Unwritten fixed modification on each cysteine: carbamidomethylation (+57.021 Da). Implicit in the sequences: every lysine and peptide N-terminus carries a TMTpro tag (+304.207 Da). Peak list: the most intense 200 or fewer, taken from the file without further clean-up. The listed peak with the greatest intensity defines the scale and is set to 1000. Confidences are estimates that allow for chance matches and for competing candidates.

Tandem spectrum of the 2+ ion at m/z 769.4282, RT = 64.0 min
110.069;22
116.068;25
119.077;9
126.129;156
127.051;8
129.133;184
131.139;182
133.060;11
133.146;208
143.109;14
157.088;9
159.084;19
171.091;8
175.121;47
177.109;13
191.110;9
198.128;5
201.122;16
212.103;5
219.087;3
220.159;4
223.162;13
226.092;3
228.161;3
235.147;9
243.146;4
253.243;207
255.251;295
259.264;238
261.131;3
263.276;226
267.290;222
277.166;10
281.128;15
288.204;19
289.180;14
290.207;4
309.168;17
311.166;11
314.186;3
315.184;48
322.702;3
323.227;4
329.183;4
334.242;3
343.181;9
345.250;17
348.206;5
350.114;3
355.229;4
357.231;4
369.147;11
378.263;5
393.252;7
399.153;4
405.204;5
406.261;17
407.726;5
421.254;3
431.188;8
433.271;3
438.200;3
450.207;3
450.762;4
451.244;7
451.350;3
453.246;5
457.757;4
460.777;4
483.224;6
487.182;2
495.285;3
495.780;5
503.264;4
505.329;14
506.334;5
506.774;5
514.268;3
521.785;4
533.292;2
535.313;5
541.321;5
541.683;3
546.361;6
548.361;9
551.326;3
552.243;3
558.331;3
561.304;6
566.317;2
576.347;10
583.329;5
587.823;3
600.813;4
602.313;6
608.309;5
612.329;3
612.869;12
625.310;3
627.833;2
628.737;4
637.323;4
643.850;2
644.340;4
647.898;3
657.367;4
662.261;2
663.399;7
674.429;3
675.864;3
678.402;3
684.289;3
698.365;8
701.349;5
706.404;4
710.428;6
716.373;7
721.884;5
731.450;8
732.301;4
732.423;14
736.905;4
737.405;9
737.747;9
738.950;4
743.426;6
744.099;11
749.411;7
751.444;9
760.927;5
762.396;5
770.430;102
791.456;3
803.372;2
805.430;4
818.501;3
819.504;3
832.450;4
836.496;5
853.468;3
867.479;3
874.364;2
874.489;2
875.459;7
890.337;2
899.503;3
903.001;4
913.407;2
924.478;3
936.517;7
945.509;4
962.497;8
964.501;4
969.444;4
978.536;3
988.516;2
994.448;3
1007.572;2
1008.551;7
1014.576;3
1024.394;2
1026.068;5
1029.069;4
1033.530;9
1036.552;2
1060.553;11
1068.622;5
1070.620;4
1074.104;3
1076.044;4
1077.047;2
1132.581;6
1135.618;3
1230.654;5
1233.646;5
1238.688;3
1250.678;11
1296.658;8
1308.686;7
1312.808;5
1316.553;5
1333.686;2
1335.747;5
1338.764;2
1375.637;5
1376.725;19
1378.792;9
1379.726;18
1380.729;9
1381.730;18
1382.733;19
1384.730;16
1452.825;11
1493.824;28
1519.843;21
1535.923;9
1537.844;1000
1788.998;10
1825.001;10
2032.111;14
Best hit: TVASATTANEIR, probability 0.90
Modifications: only the fixed ones
Calculated monoisotopic mass: 1536.8432 Da
Matched intensity: 21%
Residues whose order the peaks leave open: A5-T7, N9-E10
Annotated peaks: 133.146 tag reporter, 129.133 tag reporter, 131.139 tag reporter, 126.129 tag reporter, 175.121 y1, 288.204 y2, 406.261 b1, 505.329 b2, 1250.678 b10, 1033.530 y10, 343.181 y6-18(2+), 962.497 y9, 663.399 b4, 936.517 b7, 875.459 y8, 1132.581 y11, 1233.646 b10-17, 506.334 b2 M+1, 760.927 precursor-17(2+), 378.263 a1, 514.268 y4-17, 1007.572 b8

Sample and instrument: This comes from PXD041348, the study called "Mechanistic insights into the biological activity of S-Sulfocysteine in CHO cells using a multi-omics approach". The sample was sourced from Cricetulus griseus. Proteolysis was carried out with trypsin. Tandem mass spectra were obtained on timsTOF Pro.